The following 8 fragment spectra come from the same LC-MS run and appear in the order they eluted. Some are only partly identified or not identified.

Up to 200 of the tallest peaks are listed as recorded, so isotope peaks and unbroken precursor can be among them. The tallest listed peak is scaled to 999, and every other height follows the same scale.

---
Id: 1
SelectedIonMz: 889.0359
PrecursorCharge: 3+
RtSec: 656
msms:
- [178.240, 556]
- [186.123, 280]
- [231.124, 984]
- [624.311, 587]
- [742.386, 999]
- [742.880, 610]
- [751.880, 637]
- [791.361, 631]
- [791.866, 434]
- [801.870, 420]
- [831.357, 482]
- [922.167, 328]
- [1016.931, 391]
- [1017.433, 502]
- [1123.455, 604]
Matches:
* GKHPDGEEDGNS[Phospho]DQSQASEATGGRR, 45%
* GKHPDGEEDGNSDQSQAS[Phospho]EATGGRR, 5%
* GKHPDGEEDGNSDQS[Phospho]QASEATGGRR, 5%
The site of the modification is ambiguous.
Interpreted peaks for the first candidate:
1123.455	y21(2+)
624.311	y12(2+)
1017.433	y20-98(2+) iso1
801.870	y16-98(2+)
1016.931	y20-98(2+)
186.123	b2

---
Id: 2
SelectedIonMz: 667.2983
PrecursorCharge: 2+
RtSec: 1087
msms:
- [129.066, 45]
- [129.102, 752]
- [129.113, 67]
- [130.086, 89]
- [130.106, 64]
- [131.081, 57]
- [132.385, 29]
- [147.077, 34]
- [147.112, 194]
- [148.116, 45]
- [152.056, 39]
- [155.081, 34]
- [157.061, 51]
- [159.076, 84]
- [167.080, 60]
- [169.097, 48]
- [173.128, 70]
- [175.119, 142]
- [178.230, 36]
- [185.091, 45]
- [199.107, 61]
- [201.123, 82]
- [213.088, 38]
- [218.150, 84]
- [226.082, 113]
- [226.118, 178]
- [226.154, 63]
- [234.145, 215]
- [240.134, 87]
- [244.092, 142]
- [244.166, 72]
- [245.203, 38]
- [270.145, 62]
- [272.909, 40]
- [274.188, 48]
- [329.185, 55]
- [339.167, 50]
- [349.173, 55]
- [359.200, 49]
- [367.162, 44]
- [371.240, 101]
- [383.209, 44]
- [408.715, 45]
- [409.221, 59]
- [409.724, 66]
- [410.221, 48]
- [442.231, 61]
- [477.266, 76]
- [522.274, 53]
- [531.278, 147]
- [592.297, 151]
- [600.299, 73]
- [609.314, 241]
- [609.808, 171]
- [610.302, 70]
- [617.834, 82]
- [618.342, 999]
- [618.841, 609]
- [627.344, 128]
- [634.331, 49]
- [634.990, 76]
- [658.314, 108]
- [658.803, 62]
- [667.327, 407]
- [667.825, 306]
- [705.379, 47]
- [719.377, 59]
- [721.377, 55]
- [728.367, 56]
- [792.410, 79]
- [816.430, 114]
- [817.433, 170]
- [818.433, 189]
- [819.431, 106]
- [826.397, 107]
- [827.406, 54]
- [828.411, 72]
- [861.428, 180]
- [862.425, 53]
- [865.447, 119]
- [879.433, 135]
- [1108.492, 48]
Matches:
* SSS[Phospho]ISSIDKDSK, 55%
* SS[Phospho]SISSIDKDSK, 20%
* S[Phospho]SSISSIDKDSK, 15%
* SSSIS[Phospho]SIDKDSK, 10%
The site of the modification is ambiguous.
Source protein: Syntaxin-binding protein 5-like (Stxbp5l, Q5DQR4) | Species: Mus musculus
Interpreted peaks for the first candidate:
129.102	y1-18
234.145	y2
147.112	y1
861.428	y8-18
592.297	y5
531.278	y10-98(2+)
244.092	b3-98
879.433	y8
130.086	y1-17
792.410	y7
477.266	y4
130.106	y1-18 iso1
349.173	y3
862.425	y8-18 iso1
157.061	b2-18
705.379	y6
148.116	y1 iso1
147.077	a2

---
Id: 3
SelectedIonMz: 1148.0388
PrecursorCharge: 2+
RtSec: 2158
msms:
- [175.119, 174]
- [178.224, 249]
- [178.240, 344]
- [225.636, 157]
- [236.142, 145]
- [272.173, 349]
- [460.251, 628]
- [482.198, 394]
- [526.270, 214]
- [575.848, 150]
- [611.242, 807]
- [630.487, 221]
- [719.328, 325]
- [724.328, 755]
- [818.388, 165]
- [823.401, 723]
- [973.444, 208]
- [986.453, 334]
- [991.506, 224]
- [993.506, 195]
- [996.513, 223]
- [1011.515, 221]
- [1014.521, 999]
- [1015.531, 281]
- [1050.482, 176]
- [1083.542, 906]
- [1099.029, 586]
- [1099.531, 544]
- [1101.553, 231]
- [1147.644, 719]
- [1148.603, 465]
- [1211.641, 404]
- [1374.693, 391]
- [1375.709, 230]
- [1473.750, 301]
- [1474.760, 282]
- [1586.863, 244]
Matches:
* TDHGAEIVYKS[Phospho]PVVSGDTSPR, 99%
Chemical formula: C95H152N27O37P | Theoretical neutral mass: 2294.0580 Da | Error: +2.2 ppm | Bonds covered: 11 of 20 | Source protein: Microtubule-associated protein tau (Mapt, P10637) | Species: Mus musculus
Interpreted peaks:
1014.521	y10
1083.542	y11-98
611.242	b6
724.328	b7
823.401	b8
460.251	y4
1099.029	precursor-98(2+)
1099.531	precursor-98(2+) iso1
1211.641	y12-98
482.198	b5
1374.693	y13-98
272.173	y2
986.453	b9
719.328	y7
1473.750	y14-98
1474.760	y14-98 iso1
1015.531	y10 iso1
1586.863	y15-98
996.513	y10-18
175.119	y1
818.388	y8

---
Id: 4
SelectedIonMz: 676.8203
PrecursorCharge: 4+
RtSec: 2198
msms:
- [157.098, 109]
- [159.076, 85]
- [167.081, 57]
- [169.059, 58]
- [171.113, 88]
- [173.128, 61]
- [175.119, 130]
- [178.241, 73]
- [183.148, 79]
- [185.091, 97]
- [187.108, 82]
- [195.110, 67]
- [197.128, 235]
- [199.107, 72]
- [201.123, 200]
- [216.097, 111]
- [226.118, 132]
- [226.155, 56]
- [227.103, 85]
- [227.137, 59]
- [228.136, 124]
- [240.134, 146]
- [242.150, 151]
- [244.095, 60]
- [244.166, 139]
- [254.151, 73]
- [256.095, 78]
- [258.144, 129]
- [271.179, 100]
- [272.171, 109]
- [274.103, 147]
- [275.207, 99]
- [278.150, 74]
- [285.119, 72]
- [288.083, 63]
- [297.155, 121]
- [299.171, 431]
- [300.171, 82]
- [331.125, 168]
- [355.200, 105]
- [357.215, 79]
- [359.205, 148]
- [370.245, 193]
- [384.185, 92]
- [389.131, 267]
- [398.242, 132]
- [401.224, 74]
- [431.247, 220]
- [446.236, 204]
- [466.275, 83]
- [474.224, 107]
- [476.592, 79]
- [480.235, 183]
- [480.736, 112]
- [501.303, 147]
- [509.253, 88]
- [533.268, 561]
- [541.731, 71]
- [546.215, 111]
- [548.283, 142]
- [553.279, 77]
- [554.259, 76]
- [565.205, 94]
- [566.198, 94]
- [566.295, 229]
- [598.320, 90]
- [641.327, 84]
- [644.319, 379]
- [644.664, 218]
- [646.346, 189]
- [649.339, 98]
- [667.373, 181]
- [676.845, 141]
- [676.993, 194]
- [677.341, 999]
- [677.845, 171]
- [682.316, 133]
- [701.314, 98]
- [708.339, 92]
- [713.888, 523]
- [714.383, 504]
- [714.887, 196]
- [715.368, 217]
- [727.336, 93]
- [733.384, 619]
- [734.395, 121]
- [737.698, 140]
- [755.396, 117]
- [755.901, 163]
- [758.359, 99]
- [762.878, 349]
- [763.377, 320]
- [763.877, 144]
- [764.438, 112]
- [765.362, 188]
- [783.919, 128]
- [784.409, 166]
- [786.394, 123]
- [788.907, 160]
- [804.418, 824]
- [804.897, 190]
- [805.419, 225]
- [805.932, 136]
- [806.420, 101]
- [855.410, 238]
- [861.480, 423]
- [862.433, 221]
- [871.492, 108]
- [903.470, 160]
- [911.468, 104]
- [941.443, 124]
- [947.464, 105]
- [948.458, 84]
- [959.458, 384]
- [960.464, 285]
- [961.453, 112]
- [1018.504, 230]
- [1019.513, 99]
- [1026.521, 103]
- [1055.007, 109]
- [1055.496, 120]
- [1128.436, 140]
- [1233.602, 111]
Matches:
* AAVGVTGNDITT[Phospho]PPNKEPPPS[Phospho]PEKK, 55%
* AAVGVTGNDIT[Phospho]TPPNKEPPPS[Phospho]PEKK, 20%
* AAVGVT[Phospho]GNDITTPPNKEPPPS[Phospho]PEKK, 15%
The site of the modification is ambiguous.
Source protein: Microtubule-associated protein 4 (Map4, P27546) | Species: Mus musculus
Interpreted peaks for the first candidate:
713.888	y13-98(2+)
714.383	y13-98(2+) iso1
299.171	b4
861.480	y8-98
959.458	y8
762.878	y13(2+)
763.377	y13(2+) iso1
960.464	y8 iso1
566.295	int PPNKE
431.247	y8-98(2+)
714.887	y13-98(2+) iso2
370.245	a5
765.362	y6
480.235	y8(2+)
667.373	y6-98
242.150	b3
501.303	y4
240.134	int GVT-18
763.877	y13(2+) iso2
398.242	b5
258.144	int GVT
228.136	int AVG
941.443	y8-18
764.438	y7-98
961.453	b19-18(2+)
480.736	y8(2+) iso1
355.200	int KEP
911.468	y16-98(2+)
271.179	a4
275.207	y2
357.215	int VGVT

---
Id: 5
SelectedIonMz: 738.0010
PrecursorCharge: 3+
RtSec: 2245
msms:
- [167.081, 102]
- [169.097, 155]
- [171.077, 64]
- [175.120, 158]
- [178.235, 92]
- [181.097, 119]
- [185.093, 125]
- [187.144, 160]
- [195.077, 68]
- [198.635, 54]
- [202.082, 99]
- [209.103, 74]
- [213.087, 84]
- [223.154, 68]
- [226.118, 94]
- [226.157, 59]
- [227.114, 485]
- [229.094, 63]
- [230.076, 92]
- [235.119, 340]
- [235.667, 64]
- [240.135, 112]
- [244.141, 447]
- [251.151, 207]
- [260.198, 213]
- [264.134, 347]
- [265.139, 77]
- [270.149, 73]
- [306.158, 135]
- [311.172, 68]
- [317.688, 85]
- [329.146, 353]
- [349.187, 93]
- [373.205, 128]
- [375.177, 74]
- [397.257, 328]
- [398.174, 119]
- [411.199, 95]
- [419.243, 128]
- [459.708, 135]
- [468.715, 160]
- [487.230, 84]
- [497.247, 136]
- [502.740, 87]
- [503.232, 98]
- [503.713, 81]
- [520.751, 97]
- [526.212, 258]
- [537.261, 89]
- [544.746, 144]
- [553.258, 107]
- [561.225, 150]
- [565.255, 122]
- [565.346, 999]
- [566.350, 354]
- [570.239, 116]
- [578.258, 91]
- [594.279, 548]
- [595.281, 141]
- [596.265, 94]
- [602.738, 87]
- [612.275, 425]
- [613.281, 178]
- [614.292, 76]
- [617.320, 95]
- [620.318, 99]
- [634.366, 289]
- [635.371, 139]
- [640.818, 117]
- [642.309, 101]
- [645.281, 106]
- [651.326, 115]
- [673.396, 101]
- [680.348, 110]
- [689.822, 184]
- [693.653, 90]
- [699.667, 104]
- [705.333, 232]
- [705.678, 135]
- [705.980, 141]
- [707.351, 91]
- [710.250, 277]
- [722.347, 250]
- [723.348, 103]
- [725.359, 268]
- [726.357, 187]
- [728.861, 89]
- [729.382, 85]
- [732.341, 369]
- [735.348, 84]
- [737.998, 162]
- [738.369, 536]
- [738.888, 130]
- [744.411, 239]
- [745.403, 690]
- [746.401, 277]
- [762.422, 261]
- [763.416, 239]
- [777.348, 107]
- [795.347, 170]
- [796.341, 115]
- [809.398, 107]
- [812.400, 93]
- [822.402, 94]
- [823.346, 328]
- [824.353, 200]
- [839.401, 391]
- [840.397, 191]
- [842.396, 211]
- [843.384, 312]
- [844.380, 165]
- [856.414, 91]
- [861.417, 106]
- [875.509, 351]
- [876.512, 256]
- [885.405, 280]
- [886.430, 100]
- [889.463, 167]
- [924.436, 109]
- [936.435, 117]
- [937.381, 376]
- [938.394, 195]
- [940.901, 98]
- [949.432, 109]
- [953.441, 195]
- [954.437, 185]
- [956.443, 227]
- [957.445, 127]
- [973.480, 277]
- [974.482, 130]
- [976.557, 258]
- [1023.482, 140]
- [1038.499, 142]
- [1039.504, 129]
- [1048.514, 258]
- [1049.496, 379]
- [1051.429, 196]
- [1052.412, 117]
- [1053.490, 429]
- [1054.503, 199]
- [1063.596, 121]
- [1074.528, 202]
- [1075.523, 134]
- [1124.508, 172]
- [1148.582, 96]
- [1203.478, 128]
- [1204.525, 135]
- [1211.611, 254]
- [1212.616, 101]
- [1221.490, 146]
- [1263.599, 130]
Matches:
* SRPSS[Phospho]DLNNSTLQS[Phospho]PAHLK, 70%
* SRPS[Phospho]SDLNNSTLQS[Phospho]PAHLK, 30%
The site of the modification is ambiguous.
Source protein: Serine/threonine-protein kinase MARK1 (Mark1, Q8VHJ5) | Species: Mus musculus
Interpreted peaks for the first candidate:
565.346	y5
227.114	b2-17
244.141	b2
612.275	b6-98
839.401	b8-98
937.381	b8
732.341	y6
566.350	y5 iso1
875.509	y8-98
823.346	b7
397.257	y3
843.384	y7-17
634.366	y6-98
973.480	y8
710.250	b6
725.359	b7-98
762.422	y7-98
526.212	b9(2+)
976.557	y9-98
876.512	y8-98 iso1
705.333	precursor-98(3+)
956.443	y8-17
260.198	y2
842.396	y7-18
251.151	int HL
1074.528	y9
824.353	b7 iso1
1051.429	b9
953.441	b9-98
840.397	b8-98 iso1
726.357	b7-98 iso1
954.437	b9-98 iso1
613.281	b6-98 iso1
844.380	y7-17 iso1
737.998	precursor(3+)
169.097	int PA
561.225	b10-17(2+)
1221.490	b11-18
635.371	y6-98 iso1
497.247	b5-98
306.158	int PAH
1075.523	y9 iso1
974.482	y8 iso1
419.243	int PAHL
957.445	y8-17 iso1
185.093	int PS
1063.596	y10-98
809.398	y14(2+)
167.081	int PS-18
202.082	int NS
520.751	b10-98(2+)
411.199	b4-17
317.688	y6-98(2+)
209.103	int AH
223.154	int HL-28
229.094	int NN

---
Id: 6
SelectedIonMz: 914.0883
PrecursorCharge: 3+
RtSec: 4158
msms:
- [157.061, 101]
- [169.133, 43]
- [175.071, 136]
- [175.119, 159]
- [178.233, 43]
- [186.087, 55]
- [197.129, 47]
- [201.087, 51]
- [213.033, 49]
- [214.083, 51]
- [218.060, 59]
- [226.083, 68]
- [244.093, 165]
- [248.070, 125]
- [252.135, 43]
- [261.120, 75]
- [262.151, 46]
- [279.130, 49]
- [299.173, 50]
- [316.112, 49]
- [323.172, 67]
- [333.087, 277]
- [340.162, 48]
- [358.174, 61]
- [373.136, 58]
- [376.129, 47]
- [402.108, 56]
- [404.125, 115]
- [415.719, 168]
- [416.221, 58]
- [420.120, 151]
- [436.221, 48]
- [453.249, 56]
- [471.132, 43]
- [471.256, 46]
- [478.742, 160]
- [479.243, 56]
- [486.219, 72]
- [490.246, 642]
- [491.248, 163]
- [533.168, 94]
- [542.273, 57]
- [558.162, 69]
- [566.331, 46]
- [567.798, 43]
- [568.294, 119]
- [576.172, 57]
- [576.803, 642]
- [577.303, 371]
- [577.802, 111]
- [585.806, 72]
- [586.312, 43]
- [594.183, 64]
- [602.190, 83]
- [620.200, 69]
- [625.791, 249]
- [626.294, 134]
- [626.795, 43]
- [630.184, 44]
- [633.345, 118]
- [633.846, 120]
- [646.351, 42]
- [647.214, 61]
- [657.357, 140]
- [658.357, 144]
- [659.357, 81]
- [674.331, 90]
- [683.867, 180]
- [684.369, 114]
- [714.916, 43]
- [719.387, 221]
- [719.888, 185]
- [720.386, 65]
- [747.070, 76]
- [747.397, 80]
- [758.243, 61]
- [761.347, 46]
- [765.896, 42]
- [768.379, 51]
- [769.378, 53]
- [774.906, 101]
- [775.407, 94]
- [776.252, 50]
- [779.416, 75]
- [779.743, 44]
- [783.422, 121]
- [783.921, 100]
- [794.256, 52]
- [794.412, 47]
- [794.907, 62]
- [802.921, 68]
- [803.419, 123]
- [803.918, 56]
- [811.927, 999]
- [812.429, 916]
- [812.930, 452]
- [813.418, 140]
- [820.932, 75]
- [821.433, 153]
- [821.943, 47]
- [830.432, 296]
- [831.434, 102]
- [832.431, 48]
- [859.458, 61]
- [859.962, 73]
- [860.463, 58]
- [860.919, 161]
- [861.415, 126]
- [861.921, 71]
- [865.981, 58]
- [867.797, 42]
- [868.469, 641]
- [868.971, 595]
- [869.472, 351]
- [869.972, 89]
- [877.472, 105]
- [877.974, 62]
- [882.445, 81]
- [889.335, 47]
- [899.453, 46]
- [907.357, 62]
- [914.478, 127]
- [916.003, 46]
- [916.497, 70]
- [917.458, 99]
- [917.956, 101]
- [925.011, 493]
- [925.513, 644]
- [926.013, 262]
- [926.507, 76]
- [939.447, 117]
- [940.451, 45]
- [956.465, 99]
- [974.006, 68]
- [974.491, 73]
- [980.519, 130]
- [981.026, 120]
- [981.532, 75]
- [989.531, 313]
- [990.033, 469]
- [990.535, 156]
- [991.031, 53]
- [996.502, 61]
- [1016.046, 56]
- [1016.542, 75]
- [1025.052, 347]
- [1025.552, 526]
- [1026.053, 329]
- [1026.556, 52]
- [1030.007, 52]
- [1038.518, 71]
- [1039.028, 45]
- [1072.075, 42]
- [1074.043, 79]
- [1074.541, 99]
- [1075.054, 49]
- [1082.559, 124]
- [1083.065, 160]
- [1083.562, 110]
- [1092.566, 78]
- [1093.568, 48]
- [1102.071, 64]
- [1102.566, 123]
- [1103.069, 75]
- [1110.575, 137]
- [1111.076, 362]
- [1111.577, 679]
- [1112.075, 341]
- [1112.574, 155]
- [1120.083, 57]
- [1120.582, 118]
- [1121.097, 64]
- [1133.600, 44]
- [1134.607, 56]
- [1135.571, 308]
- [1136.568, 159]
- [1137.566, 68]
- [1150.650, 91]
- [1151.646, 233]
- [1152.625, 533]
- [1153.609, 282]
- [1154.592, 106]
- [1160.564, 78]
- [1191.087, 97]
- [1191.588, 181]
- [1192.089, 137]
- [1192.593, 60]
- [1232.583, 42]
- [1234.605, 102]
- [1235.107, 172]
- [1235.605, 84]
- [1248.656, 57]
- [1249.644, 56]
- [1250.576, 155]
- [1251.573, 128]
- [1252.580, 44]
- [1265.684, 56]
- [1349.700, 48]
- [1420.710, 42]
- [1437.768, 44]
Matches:
* SSSC[Carbamidomethyl]GDAELLGQATLPVGS[Phospho]PSRPMSR, 99%
Chemical formula: C108H183N34O43PS2 | Theoretical neutral mass: 2739.2357 Da | Error: +2.7 ppm | Bonds covered: 13 of 25 | Source protein: Phospholipid transfer protein C2CD2L (C2cd2l, Q80X80) | Species: Mus musculus
Interpreted peaks:
811.927	y16-98(2+)
812.429	y16-98(2+) iso1
1111.577	y22-98(2+) iso1
925.513	y18-98(2+) iso1
490.246	y4
576.803	y11-98(2+)
868.469	y17-98(2+)
868.971	y17-98(2+) iso1
1025.552	y20-98(2+) iso1
925.011	y18-98(2+)
990.033	y19-98(2+) iso1
812.930	y16-98(2+) iso2
577.303	y11-98(2+) iso1
1111.076	y22-98(2+)
869.472	y17-98(2+) iso2
1025.052	y20-98(2+)
1112.075	y22-98(2+) iso2
1026.053	y20-98(2+) iso2
989.531	y19-98(2+)
830.432	y7
333.087	int C[Carbamidomethyl]GD
926.013	y18-98(2+) iso2
625.791	y11(2+)
719.387	y14-98(2+)
719.888	y14-98(2+) iso1
1191.588	b24-98(2+) iso1
683.867	y13-98(2+)
1235.107	b25-98(2+) iso1
415.719	y7(2+)
244.093	b3-18
491.248	y4 iso1
860.919	y16(2+)
478.742	y9-98(2+)
1083.065	y21-98(2+) iso1
175.119	y1
990.535	y19-98(2+) iso2
1250.576	y11
1112.574	y22-98(2+) iso3
420.120	int SC[Carbamidomethyl]GD
813.418	y7-17
1192.089	b24-98(2+) iso2
175.071	b2
626.294	y11(2+) iso1
1251.573	y11 iso1
861.415	y16(2+) iso1
248.070	int SC[Carbamidomethyl]
1082.559	y21-98(2+)
783.422	y15-98(2+)
633.846	y12-98(2+) iso1
633.345	y12-98(2+)
404.125	b4-18
684.369	y13-98(2+) iso1
577.802	y11-98(2+) iso2
1083.562	y21-98(2+) iso2
1234.605	b25-98(2+)
831.434	y7 iso1
157.061	b2-18
917.956	y17(2+) iso1
783.921	y15-98(2+) iso1
956.465	y9-98
1074.541	y20(2+) iso1
917.458	y17(2+)
1191.087	b24-98(2+)
869.972	y17-98(2+) iso3
1235.605	b25-98(2+) iso2
1074.043	y20(2+)
926.507	y18-98(2+) iso3
1038.518	y19(2+)
861.921	y16(2+) iso2
974.006	y18(2+)
720.386	y14-98(2+) iso2
594.183	b6
907.357	b9
647.214	b7-18
358.174	int GQAT
1192.593	b24-98(2+) iso3
218.060	int C[Carbamidomethyl]G
373.136	int GDAE
416.221	y7(2+) iso1
576.172	b6-18
1265.684	y12-98
479.243	y9-98(2+) iso1
186.087	int GQ
991.031	y19-98(2+) iso3
794.256	b8
1026.556	y20-98(2+) iso3
1030.007	y19-17(2+)
201.087	int AE
768.379	y14(2+)
776.252	b8-18
299.173	int LGQ
832.431	y7 iso2
197.129	int PV
889.335	b9-18
899.453	y8-98
262.151	y2
1039.028	y19(2+) iso1
1252.580	y11 iso2
1437.768	y14-98
626.795	y11(2+) iso2
169.133	int PV-28
646.351	y5
1232.583	y11-18

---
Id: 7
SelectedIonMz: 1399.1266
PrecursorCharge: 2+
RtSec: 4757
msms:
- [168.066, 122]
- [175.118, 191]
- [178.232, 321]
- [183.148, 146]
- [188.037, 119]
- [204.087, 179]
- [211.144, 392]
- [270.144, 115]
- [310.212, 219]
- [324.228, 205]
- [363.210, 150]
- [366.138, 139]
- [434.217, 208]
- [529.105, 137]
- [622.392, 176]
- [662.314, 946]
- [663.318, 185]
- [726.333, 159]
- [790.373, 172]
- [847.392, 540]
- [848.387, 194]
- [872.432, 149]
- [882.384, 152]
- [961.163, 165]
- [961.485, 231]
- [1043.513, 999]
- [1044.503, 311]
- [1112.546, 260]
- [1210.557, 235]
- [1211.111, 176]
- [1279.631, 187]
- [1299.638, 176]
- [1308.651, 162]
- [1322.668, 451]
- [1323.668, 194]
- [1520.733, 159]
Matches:
* IPIVAQNSEEES[Phospho]PLS[Phospho]PVGQPMGMAR, 80%
* IPIVAQNS[Phospho]EEESPLS[Phospho]PVGQPMGMAR, 10%
The site of the modification is ambiguous.
Source protein: Protein piccolo (Pclo, Q9QYX7) | Species: Mus musculus
Interpreted peaks for the first candidate:
1043.513	y10
662.314	y6
847.392	y8
1322.668	y13-98
211.144	b2
1112.546	y11-98
310.212	int PIV
434.217	y4
324.228	b3
1323.668	y13-98 iso1
175.118	y1
663.318	y6 iso1
622.392	b6
790.373	y7
183.148	a2

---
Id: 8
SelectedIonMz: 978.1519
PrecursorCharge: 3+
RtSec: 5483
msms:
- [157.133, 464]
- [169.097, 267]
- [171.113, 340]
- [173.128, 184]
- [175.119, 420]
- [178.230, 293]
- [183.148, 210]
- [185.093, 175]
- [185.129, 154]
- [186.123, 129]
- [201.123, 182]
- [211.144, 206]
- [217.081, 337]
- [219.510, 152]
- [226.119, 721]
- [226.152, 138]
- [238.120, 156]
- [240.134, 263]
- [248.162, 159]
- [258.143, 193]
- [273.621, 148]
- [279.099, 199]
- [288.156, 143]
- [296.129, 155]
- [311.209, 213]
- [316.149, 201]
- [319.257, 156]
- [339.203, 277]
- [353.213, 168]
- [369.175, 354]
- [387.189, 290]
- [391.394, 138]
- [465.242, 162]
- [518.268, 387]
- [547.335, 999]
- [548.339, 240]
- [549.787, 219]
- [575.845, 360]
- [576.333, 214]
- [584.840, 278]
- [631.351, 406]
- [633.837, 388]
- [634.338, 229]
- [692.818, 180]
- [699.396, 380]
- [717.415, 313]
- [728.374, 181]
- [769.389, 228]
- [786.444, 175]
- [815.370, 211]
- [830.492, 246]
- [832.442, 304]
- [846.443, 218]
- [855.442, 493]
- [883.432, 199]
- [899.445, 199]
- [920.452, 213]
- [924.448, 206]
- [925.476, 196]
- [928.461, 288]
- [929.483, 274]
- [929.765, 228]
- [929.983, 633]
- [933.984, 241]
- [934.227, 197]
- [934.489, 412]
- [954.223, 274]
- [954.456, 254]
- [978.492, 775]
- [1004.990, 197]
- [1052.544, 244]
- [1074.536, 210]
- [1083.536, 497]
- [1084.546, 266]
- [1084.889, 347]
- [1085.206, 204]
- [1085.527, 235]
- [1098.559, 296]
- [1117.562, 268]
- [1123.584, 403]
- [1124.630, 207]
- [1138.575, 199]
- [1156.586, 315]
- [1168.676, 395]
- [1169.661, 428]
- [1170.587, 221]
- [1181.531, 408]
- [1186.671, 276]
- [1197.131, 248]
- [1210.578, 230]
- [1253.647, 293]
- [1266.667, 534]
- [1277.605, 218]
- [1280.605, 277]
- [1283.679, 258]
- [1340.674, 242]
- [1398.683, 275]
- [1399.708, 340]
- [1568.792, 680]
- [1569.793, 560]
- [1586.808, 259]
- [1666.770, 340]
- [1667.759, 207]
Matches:
* AVSEVS[Phospho]INRSLDSLDPAGLLTS[Phospho]PKFR, 60%
* AVSEVSINRS[Phospho]LDSLDPAGLLTS[Phospho]PKFR, 20%
The site of the modification is ambiguous.
Interpreted peaks for the first candidate:
547.335	y4
226.119	int PAG
1568.792	b15-98
1569.793	b15-98 iso1
1266.667	y11
175.119	y1
1168.676	y11-98
633.837	y11(2+)
369.175	b4-18
171.113	b2
1666.770	b15
717.415	y6-98
1098.559	y9
1253.647	b12-98
387.189	b4
928.461	y7
584.840	y11-98(2+)
339.203	int PAGL
240.134	b3-18
830.492	y7-98
1340.674	b13-98
548.339	y4 iso1
634.338	y11(2+) iso1
549.787	y9(2+)
815.370	y6
1667.759	b15 iso1
316.149	int VSE
258.143	b3

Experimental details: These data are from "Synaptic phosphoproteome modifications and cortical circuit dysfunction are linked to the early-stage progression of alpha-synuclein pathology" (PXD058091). In terms of species, the sample is from Mus musculus. Mice were injected in the cortex or striatum with mouse alpha-synuclein preformed fibrils (PFFs) or monomeric alpha-synuclein as control to model early synucleinopathy. Phosphoproteomics of sensorimotor cortex homogenates 3 months post-injection compares PFF- versus monomer-injected animals for each injection site. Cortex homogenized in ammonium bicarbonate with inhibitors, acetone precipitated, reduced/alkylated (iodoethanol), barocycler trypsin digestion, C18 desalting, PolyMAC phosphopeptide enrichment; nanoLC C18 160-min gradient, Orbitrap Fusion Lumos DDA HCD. The sample: strain: C57; material: sensorimotor cortex homogenate; treatment: monomeric alpha-synuclein (control); time: 3 months post-injection; extract: phosphopeptide enrichment (PolyMAC). Cleavage enzyme: trypsin. Instrument = Orbitrap Fusion Lumos; fragmentation = HCD.